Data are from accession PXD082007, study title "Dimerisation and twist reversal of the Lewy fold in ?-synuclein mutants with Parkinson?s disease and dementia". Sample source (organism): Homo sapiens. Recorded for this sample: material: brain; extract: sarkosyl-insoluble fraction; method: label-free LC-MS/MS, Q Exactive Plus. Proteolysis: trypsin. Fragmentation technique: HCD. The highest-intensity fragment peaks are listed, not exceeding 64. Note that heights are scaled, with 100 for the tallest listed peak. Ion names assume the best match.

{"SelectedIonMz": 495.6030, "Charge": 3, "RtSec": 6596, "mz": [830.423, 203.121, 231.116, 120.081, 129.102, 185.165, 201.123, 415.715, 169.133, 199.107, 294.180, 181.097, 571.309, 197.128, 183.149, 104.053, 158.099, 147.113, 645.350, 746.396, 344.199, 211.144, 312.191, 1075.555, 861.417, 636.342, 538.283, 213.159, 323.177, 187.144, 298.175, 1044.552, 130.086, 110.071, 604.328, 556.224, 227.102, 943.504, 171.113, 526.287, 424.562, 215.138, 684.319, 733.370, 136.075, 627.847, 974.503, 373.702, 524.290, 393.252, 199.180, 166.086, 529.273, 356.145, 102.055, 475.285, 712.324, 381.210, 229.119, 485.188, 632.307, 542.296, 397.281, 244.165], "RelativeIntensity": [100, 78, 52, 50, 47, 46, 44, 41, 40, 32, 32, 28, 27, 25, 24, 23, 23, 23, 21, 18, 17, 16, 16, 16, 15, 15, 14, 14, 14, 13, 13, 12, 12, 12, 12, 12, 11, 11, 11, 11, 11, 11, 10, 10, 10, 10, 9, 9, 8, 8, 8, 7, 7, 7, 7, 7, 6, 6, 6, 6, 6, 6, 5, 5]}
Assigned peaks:
m/z 102.055: immonium E
m/z 104.053: immonium M
m/z 129.102: y1-H2O+
m/z 130.086: y1-NH3+
m/z 147.113: y1+
m/z 203.121: a2+
m/z 231.116: b2+
m/z 294.180: LPT-H2O internal
m/z 312.191: LPT internal
m/z 344.199: b3+
m/z 356.145: PEE internal
m/z 381.210: y10+++
m/z 415.715: y7++
m/z 475.285: y4+
m/z 485.188: PEEE internal
m/z 524.290: b5-H2O+
m/z 538.283: PTIPE internal
m/z 542.296: b5+
m/z 556.224: PEEEA internal
m/z 571.309: y10++
m/z 604.328: y5+
m/z 627.847: y11++
m/z 684.319: PEEEAK internal
m/z 733.370: y6+
m/z 830.423: y7+
m/z 943.504: y8+
m/z 1044.552: y9+
Candidate sequences:
1. MVLPTIPEEEAKK (99%)
Mods: none
Elemental formula: C66H113N15O21S
Theoretical neutral mass: 1483.7956 Da
Intensity explained: 49%
Bonds covered: 9 of 12
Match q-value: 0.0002
From protein: Peroxiredoxin-6 (PRDX6, P30041)
Residues: 188-200
Peptide ends: one end was not made by the enzyme